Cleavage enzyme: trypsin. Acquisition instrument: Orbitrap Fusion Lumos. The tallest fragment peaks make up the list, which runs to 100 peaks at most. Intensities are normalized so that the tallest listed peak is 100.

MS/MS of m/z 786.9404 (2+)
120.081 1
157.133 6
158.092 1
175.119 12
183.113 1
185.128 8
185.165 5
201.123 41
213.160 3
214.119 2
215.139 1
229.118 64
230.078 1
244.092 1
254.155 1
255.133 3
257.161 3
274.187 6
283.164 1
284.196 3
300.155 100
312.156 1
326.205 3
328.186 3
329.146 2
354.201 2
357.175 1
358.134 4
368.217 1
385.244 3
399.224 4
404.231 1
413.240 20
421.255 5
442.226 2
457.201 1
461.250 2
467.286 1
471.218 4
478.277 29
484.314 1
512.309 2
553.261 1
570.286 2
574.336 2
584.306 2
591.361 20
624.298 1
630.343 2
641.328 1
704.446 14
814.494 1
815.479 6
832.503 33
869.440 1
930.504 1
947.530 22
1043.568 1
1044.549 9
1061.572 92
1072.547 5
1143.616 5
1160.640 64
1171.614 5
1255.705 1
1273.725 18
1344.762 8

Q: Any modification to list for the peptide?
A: No, nothing to report.

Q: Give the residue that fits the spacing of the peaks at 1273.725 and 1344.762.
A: Difference 71.037, in line with alanine (A) (residue mass 71.037).

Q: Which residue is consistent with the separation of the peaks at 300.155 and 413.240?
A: The match is leucine or isoleucine (L/I): gap 113.085, residue mass 113.084.

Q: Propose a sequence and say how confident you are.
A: DLALVNDQLLGFVR
Posterior probability: 99%

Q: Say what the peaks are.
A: 300.16: b3; 1061.57: y9; 229.12: b2; 1160.64: y10; 201.12: a2; 832.50: y7; 478.28: y4; 947.53: y8; 591.36: y5; 413.24: b4; 1273.73: y11; 704.45: y6; 175.12: y1; 1044.55: y9-NH3; 1344.76: y12; 185.13: int. LA; 274.19: y2; 815.48: y7-NH3; 157.13: int. LA-CO; 185.17: int. LV-CO; 1143.62: y10-NH3; 421.26: y3; 358.13: int. NDQ; 471.22: int. NDQL; 385.24: a4; 284.20: int. ALV; 213.16: int. LV; 257.16: y2-NH3; 512.31: b5; 442.23: int. LVND; 574.34: y5-NH3; 461.25: y4-NH3; 329.15: int. VND; 214.12: int. VN; 244.09: int. DQ; 930.50: y8-NH3; 1043.57: y9-H2O; 357.18: int. DQL; 484.31: a5; 1255.71: y11-H2O; 230.08: int. ND; 869.44: b8; 457.20: int. VNDQ; 120.08: immonium F; 158.09: y1-NH3; 404.23: y3-NH3